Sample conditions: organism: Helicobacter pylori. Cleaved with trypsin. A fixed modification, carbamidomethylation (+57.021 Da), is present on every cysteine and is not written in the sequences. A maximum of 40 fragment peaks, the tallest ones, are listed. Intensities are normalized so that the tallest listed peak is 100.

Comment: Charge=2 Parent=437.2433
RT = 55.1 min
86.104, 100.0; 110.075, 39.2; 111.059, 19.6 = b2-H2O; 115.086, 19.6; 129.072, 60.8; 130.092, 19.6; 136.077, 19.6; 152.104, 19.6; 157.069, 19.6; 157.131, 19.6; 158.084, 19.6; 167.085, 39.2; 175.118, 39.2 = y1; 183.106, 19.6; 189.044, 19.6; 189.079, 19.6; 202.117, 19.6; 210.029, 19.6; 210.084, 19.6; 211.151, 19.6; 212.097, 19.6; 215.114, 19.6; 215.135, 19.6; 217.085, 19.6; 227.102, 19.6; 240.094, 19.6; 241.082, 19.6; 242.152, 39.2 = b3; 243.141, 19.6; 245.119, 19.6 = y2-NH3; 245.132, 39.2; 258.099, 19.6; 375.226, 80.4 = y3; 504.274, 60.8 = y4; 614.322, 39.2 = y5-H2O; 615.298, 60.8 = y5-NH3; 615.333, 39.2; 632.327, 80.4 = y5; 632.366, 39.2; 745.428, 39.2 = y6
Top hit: GALQELSR
Probability: 99%
PTMs: none; Calculated monoisotopic mass: 872.4716 Da; Bonds covered: 5 of 7; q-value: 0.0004; Protein's organism: Helicobacter pylori; Order not shown by the fragments: G1-A2, L6-S7